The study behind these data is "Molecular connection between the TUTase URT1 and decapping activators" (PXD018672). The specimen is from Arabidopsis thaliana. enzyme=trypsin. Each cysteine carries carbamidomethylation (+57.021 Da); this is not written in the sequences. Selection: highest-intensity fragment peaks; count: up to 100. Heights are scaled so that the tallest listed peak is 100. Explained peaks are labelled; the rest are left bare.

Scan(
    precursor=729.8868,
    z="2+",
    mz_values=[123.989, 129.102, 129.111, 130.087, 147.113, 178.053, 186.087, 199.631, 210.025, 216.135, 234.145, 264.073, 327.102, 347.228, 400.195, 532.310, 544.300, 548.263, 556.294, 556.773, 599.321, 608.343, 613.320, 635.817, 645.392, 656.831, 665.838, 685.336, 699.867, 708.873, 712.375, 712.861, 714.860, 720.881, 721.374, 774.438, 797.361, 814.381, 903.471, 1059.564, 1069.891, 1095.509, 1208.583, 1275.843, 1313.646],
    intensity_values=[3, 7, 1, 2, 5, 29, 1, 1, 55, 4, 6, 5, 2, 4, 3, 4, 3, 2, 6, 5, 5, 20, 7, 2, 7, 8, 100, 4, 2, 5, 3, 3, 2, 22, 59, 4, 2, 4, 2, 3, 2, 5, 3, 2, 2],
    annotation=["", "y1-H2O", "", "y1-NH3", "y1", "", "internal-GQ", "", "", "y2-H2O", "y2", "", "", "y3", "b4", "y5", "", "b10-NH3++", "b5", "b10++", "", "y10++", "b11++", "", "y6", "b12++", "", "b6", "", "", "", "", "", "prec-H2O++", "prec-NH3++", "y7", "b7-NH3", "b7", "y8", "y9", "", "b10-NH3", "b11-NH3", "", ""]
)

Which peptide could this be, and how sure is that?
{"GGERREELGQLSK": "99%"}

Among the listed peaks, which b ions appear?
b4, b5, b6, b7, b10, b11 and b12.

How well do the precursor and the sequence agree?
The theoretical value, m/z 729.8866, yields a relative error of +0.3 ppm.